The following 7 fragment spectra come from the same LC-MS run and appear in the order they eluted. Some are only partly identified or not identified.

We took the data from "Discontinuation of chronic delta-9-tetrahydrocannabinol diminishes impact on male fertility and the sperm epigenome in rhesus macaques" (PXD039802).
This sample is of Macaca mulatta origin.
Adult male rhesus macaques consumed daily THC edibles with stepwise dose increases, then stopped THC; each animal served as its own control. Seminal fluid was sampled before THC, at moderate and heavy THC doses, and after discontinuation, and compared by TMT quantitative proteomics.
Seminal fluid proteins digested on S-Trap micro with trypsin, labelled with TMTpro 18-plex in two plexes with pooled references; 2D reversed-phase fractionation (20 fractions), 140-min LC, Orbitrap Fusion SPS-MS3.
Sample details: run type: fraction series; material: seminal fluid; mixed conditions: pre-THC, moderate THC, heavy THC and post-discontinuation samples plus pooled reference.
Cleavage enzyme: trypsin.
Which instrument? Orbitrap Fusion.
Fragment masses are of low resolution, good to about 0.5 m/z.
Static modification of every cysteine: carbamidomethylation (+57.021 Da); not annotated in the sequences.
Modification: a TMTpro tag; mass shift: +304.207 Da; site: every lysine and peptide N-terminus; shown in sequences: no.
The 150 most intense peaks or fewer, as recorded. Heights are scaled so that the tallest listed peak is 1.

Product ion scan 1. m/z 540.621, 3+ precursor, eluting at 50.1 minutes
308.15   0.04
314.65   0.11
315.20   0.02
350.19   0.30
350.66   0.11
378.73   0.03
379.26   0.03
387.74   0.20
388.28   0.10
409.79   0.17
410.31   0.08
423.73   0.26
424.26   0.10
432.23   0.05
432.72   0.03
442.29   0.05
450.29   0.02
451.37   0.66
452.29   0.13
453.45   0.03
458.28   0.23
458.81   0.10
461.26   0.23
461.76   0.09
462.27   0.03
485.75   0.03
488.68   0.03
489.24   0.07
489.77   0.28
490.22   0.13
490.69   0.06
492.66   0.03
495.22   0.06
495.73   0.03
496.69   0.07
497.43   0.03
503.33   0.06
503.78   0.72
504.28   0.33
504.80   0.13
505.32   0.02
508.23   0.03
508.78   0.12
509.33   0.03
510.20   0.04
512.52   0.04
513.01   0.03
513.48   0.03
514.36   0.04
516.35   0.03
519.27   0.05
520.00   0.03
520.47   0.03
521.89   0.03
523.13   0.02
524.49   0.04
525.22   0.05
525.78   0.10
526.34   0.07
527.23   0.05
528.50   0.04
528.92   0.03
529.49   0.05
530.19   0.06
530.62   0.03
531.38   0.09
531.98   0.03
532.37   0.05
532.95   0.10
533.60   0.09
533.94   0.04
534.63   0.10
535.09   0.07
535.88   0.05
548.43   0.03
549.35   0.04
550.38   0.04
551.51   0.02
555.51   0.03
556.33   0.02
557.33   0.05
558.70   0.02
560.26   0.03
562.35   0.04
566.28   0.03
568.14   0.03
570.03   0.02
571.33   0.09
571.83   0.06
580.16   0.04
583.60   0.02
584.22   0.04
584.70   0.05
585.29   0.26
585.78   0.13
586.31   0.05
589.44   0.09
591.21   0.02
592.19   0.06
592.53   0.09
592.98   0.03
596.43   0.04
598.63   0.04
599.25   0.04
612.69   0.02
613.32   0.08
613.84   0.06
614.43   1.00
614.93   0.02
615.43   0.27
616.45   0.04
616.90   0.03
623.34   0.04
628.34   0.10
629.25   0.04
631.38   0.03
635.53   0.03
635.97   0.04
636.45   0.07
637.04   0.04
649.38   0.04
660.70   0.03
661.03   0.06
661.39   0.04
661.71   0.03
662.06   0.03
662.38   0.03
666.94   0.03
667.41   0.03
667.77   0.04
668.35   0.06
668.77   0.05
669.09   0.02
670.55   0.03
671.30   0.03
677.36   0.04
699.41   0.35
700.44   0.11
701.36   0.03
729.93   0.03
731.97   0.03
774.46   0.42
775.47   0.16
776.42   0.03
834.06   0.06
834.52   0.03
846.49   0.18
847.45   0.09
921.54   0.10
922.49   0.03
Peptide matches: {"HN[Deamidated]AAFCYK": 0.99}
Formula: C61[13C]14H112N14[15N]4O19S | Protein's organism: Macaca mulatta | Residues whose order the peaks leave open: none
Peak identities: 350.19 -> b(4)(2+); 387.74 -> y(3)(2+); 423.73 -> b(5)(2+); 442.29 -> b(1); 451.37 -> y(1); 452.29 -> y(1) M+1; 461.26 -> y(4)(2+); 503.78 -> b(6)(2+); 534.63 -> precursor-18(3+); 557.33 -> b(2); 585.29 -> b(7)(2+); 614.43 -> y(2); 628.34 -> b(3); 629.25 -> b(3) M+1; 699.41 -> b(4); 700.44 -> b(4) M+1; 774.46 -> y(3); 775.47 -> y(3) M+1; 846.49 -> b(5); 847.45 -> b(5) M+1; 921.54 -> y(4); 922.49 -> y(4) M+1

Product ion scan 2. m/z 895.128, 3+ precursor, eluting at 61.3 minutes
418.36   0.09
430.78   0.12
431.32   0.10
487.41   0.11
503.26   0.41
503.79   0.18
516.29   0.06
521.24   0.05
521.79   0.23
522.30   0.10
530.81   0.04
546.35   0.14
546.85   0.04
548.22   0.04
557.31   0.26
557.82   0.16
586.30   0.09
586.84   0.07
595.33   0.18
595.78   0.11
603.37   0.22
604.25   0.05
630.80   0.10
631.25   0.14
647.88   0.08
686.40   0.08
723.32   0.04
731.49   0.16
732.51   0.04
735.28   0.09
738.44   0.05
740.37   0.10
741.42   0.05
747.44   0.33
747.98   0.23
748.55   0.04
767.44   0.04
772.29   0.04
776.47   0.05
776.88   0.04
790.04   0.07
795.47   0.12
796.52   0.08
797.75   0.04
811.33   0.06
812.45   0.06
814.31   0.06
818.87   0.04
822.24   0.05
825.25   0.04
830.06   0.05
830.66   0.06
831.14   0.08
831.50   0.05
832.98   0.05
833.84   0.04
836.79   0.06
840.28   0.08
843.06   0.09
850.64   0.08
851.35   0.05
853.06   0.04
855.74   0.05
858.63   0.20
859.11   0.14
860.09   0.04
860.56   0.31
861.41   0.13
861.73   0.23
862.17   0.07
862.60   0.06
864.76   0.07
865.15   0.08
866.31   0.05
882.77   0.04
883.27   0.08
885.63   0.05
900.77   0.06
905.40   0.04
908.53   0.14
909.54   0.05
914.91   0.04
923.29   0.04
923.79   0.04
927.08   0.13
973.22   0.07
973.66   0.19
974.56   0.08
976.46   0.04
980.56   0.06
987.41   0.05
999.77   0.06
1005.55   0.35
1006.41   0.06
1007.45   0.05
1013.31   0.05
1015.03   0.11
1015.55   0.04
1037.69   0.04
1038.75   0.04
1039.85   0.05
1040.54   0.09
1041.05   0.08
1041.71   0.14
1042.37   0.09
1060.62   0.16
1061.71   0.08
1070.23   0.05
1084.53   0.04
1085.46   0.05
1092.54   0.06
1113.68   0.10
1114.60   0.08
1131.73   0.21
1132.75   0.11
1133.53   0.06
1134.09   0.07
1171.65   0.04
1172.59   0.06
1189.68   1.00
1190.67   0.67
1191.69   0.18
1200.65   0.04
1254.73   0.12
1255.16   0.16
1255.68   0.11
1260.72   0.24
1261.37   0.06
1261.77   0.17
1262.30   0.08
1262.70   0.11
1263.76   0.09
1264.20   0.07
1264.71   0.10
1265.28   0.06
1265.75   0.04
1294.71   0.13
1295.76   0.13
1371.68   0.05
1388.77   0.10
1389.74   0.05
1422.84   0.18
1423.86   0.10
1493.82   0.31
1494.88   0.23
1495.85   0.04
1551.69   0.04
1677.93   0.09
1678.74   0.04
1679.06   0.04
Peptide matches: {"IQGQELSAYQAPSPPAHSGFHR picked at isotope +1": 0.95}
Formula: C113[13C]7H181N33[15N]2O35 | Protein's organism: Macaca mulatta | Residues whose order the peaks leave open: G3-Q4, P15-A16, G19-H21
Peak identities: 418.36 -> b(1); 503.26 -> y(9)(2+); 516.29 -> y(4); 546.35 -> b(2); 595.33 -> y(11)(2+); 603.37 -> y(5); 604.25 -> y(5) M+1; 630.80 -> y(12)(2+); 731.49 -> b(4); 732.51 -> b(4) M+1; 740.37 -> y(6); 741.42 -> y(6) M+1; 747.44 -> b(11)(2+); 776.47 -> y(14)(2+); 860.56 -> b(5); 861.41 -> b(5) M+1; 908.53 -> y(8); 909.54 -> y(8) M+1; 973.66 -> b(6); 974.56 -> b(6) M+1; 1005.55 -> y(9); 1006.41 -> y(9) M+1; 1040.54 -> y(19)(2+) or b(17)(2+); 1060.62 -> b(7); 1061.71 -> b(7) M+1; 1092.54 -> y(10); 1113.68 -> b(8)-18; 1114.60 -> b(8)-18 M+1; 1131.73 -> b(8); 1132.75 -> b(8) M+1; 1189.68 -> y(11); 1190.67 -> y(11) M+1; 1254.73 -> b(21)(2+); 1260.72 -> y(12); 1294.71 -> b(9); 1295.76 -> b(9) M+1; 1388.77 -> y(13); 1389.74 -> y(13) M+1; 1422.84 -> b(10); 1423.86 -> b(10) M+1; 1493.82 -> b(11); 1494.88 -> b(11) M+1; 1677.93 -> b(13); 1678.74 -> b(13) M+1

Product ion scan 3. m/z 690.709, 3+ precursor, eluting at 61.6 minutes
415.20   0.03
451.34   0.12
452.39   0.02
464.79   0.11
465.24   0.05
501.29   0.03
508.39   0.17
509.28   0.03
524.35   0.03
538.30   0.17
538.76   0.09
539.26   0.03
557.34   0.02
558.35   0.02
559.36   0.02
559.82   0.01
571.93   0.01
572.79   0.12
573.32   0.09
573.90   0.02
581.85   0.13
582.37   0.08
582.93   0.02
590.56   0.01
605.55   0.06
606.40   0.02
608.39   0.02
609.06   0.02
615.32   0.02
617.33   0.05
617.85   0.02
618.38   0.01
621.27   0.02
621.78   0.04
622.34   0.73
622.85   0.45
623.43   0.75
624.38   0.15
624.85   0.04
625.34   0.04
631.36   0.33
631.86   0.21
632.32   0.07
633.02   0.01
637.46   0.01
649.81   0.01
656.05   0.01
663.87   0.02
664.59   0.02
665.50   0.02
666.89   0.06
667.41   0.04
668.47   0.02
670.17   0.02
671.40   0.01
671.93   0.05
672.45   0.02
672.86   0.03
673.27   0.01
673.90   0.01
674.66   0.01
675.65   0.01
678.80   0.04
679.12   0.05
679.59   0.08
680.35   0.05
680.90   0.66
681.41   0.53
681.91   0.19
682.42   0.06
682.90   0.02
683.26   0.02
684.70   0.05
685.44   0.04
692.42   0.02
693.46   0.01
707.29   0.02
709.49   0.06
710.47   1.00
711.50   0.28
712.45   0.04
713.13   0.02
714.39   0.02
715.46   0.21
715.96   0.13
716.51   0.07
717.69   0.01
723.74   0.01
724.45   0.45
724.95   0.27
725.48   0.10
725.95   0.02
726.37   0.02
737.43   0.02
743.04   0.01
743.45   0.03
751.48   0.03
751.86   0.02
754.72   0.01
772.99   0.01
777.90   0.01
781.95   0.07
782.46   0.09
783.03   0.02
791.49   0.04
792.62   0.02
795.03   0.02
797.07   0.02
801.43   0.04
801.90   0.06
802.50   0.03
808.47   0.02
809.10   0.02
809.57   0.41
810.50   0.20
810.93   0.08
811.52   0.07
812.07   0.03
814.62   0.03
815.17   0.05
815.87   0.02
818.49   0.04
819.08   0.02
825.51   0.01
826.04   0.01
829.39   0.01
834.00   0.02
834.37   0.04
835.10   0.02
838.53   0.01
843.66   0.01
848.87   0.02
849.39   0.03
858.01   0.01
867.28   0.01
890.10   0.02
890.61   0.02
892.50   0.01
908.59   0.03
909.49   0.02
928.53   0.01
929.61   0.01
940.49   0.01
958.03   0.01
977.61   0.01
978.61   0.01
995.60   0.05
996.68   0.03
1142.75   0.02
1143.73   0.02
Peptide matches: {"DHSGQVFSVVSN[Deamidated]GK": 0.98}
Formula: C78[13C]14H146N20[15N]4O29 | Residues whose order the peaks leave open: D1-H2, S3-V6
Peak identities: 451.34 -> y(1); 452.39 -> y(1) M+1; 464.79 -> b(6)(2+); 508.39 -> y(2); 509.28 -> y(2) M+1; 538.30 -> b(7)(2+); 557.34 -> b(2); 572.79 -> b(8)-18(2+); 581.85 -> b(8)(2+); 622.34 -> b(9)-18(2+); 623.43 -> y(3); 624.38 -> y(3) M+1; 631.36 -> b(9)(2+); 680.90 -> b(10)(2+); 710.47 -> y(4); 711.50 -> y(4) M+1; 715.46 -> b(11)-18(2+); 724.45 -> b(11)(2+); 781.95 -> b(12)(2+); 791.49 -> y(5)-18; 792.62 -> y(5)-18 M+1; 809.57 -> y(5); 890.61 -> y(6)-18; 908.59 -> y(6); 995.60 -> y(7); 996.68 -> y(7) M+1; 1142.75 -> y(8); 1143.73 -> y(8) M+1

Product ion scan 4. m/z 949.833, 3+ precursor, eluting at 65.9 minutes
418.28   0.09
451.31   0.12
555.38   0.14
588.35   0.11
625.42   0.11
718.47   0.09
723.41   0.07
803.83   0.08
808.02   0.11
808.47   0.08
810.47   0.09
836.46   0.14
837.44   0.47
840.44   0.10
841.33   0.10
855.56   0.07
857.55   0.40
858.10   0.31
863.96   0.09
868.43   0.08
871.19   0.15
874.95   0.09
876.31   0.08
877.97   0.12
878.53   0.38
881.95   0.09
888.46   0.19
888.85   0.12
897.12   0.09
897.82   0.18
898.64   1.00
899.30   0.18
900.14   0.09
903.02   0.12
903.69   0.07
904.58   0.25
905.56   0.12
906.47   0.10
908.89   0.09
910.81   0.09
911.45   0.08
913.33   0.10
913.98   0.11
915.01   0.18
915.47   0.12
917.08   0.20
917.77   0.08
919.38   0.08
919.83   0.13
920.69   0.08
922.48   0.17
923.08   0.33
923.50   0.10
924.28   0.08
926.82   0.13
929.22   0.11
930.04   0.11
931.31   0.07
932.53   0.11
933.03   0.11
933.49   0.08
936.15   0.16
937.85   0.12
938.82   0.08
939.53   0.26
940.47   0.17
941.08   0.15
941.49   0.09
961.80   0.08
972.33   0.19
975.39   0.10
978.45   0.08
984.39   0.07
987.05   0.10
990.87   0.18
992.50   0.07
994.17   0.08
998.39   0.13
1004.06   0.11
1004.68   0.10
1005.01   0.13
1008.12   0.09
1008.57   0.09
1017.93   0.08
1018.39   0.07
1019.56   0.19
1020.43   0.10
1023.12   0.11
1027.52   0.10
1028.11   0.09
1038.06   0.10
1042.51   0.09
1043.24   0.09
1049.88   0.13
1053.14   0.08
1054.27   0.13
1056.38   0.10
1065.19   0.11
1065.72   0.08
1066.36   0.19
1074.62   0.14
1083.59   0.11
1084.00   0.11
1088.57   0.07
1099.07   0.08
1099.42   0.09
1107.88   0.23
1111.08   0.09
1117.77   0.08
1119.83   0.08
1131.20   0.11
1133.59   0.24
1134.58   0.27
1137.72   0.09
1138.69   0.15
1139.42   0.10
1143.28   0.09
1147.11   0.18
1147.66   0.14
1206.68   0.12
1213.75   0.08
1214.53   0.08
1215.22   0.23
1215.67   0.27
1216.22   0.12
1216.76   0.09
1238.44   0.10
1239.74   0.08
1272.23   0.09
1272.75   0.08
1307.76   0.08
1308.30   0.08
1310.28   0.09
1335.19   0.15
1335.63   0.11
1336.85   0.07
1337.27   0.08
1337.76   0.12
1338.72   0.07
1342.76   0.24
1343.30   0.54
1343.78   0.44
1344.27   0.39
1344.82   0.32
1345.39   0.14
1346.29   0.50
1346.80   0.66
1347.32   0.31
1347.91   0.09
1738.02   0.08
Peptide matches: {"LHYGEN[Deamidated]DVQKDVSQSSIYR": 0.90}
Formula: C112[13C]14H197N29[15N]4O41 | Residues whose order the peaks leave open: G4-E5, Q9-K10, S13-Q14
Peak identities: 418.28 -> b(1); 451.31 -> y(3); 555.38 -> b(2); 625.42 -> y(5); 718.47 -> b(3); 808.02 -> y(11)(2+); 837.44 -> b(17)(3+); 840.44 -> y(7); 857.55 -> y(12)(2+); 897.82 -> b(10)(2+); 904.58 -> b(5); 905.56 -> b(5) M+1; 915.01 -> y(13)(2+); 939.53 -> y(8); 940.47 -> y(8) M+1; 1004.68 -> b(12)(2+); 1019.56 -> b(6); 1020.43 -> b(6) M+1; 1065.72 -> y(16)(2+); 1134.58 -> b(7); 1215.67 -> y(18)(2+) or b(8)-18; 1337.27 -> b(18)(2+)

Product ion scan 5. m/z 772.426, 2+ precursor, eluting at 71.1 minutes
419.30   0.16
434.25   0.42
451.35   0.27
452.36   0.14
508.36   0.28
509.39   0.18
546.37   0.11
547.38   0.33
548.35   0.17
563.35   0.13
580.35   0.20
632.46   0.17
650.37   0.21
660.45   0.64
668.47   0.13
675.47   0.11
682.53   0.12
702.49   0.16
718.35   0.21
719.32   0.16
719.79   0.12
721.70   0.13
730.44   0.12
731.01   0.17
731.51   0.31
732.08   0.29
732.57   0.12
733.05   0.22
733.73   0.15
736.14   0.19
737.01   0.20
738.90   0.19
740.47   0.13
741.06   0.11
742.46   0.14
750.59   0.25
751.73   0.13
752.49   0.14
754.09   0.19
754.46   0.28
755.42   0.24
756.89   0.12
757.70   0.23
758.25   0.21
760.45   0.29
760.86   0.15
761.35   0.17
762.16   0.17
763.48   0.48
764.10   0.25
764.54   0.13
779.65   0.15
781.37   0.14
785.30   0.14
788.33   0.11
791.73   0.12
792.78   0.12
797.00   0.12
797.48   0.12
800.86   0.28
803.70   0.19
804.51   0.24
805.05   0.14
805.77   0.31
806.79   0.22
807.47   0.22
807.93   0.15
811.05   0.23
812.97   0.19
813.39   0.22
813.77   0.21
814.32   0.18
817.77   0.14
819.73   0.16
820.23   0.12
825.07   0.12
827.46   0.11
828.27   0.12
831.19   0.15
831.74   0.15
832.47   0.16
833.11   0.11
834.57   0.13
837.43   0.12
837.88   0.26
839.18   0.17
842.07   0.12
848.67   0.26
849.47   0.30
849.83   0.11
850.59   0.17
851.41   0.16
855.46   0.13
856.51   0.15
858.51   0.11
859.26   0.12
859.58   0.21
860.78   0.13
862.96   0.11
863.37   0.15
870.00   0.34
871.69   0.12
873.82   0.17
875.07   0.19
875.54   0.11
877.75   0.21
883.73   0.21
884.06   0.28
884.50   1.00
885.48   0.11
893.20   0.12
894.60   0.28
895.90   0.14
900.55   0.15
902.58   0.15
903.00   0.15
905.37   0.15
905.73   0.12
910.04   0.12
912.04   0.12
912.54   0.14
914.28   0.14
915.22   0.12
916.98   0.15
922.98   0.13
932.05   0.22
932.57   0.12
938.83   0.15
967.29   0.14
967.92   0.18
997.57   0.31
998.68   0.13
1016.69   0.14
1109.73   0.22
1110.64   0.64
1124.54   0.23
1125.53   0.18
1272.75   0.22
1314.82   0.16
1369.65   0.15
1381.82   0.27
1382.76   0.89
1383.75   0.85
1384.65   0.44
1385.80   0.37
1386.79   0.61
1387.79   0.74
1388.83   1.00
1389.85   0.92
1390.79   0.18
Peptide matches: {"ELIAYSQYPR": 0.99}
Formula: C65[13C]7H111N15[15N]2O20 | Residues whose order the peaks leave open: P9-R10
Peak identities: 434.25 -> b(1); 547.38 -> b(2); 563.35 -> y(4); 632.46 -> a(3); 650.37 -> y(5); 660.45 -> b(3); 731.51 -> b(4); 763.48 -> precursor-18(2+); 813.39 -> y(6); 884.50 -> y(7); 885.48 -> y(7) M+1; 894.60 -> b(5); 997.57 -> y(8); 998.68 -> y(8) M+1; 1109.73 -> b(7); 1110.64 -> y(9); 1272.75 -> b(8)

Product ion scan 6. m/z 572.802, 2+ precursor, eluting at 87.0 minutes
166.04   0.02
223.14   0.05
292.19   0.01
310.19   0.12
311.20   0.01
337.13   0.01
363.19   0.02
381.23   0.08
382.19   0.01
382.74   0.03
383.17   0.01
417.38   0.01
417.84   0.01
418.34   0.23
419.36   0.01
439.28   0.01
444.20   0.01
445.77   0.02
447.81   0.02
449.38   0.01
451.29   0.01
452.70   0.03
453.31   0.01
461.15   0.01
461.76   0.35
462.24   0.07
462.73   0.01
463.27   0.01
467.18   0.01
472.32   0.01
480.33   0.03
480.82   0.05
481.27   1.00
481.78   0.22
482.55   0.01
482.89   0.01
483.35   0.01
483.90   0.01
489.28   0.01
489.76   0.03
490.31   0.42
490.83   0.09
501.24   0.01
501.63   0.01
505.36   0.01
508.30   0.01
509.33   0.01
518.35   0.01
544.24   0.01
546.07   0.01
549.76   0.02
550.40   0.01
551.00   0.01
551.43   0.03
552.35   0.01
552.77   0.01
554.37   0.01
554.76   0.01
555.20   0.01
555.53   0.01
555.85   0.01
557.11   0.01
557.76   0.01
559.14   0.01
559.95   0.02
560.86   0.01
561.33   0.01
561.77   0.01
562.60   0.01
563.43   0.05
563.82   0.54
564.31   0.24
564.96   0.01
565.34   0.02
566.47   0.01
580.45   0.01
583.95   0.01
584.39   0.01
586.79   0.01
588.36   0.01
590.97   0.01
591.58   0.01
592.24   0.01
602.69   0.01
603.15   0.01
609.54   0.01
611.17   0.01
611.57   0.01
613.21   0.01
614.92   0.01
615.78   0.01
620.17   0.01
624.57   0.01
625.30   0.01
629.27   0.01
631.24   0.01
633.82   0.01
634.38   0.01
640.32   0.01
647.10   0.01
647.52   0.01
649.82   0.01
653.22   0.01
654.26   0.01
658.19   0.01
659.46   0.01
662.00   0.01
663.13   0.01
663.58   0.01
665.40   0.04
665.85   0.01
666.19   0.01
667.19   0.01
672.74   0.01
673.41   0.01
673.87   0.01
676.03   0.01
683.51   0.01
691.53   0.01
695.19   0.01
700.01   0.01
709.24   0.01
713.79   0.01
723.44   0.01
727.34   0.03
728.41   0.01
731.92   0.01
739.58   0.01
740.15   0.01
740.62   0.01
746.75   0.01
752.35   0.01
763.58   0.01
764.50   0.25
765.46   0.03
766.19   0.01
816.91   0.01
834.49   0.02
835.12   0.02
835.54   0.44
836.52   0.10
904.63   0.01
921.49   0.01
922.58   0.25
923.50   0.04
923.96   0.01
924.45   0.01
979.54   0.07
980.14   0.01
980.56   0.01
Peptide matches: {"TVIGCSGF": 0.95}
Formula: C44[13C]7H82N10[15N]2O15S | Protein's organism: Macaca mulatta | Residues whose order the peaks leave open: T1-C5
Peak identities: 166.04 -> y(1); 223.14 -> y(2); 310.19 -> y(3); 563.82 -> precursor-18(2+); 835.54 -> b(5); 836.52 -> b(5) M+1; 922.58 -> b(6); 923.50 -> b(6) M+1; 979.54 -> b(7)

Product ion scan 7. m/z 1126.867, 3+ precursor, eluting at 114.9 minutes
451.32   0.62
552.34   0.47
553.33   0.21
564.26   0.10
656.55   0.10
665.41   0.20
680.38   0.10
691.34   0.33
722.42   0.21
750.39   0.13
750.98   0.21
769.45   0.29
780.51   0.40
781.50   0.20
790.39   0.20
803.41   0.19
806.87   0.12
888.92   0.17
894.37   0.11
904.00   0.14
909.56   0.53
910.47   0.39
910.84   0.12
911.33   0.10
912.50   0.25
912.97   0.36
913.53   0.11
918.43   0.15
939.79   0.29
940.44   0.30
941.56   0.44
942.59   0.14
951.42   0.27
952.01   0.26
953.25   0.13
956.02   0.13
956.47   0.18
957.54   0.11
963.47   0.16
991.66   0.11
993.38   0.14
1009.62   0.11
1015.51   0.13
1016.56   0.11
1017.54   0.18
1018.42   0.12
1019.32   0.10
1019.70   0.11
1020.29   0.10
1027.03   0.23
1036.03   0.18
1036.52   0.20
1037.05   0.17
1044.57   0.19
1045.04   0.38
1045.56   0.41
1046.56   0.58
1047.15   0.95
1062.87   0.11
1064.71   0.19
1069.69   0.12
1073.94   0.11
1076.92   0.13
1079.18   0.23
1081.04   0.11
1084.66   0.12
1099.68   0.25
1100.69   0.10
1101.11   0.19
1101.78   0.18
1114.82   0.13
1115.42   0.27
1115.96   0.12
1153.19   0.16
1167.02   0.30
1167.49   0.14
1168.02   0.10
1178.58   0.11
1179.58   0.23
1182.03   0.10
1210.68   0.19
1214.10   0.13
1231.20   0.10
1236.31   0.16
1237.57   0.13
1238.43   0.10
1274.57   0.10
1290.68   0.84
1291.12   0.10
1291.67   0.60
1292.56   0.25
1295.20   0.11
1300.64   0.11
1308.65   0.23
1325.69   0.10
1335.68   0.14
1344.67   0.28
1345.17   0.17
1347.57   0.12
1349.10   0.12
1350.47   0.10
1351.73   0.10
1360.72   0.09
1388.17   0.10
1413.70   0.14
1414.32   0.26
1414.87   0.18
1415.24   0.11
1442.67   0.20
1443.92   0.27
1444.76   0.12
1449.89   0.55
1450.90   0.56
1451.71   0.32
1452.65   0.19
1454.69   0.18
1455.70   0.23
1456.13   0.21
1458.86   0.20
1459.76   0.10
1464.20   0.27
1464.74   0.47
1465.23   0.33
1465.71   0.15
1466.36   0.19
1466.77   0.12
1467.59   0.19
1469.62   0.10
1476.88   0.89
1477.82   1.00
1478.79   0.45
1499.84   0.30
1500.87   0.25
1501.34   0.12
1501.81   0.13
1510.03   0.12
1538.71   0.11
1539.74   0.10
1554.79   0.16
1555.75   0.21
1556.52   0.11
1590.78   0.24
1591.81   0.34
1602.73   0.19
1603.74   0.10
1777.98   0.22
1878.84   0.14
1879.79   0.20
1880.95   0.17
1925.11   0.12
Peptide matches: {"STYLGDWYSVN[Deamidated]WM[Oxidation]EDSDVEDLTK": 0.35, "STYLGDWYSVNWM[Oxidation]EDSDVEDLTK picked at isotope +1": 0.30}
Peak identities for the leading candidate: 451.32 -> y(1); 552.34 -> y(2); 553.33 -> y(2) M+1; 665.41 -> y(3); 769.45 -> b(4); 780.51 -> y(4); 781.50 -> y(4) M+1; 894.37 -> y(12)(2+); 909.56 -> y(5); 910.47 -> y(5) M+1; 941.56 -> b(6); 942.59 -> b(6) M+1; 952.01 -> y(13)(2+); 1045.04 -> y(15)(2+); 1210.68 -> y(8); 1290.68 -> b(8); 1308.65 -> y(9)-17; 1325.69 -> y(9); 1414.32 -> b(21)(2+); 1443.92 -> y(21)(2+); 1454.69 -> y(10); 1464.74 -> b(22)(2+); 1476.88 -> b(10); 1477.82 -> b(10) M+1; 1591.81 -> b(11); 1777.98 -> b(12)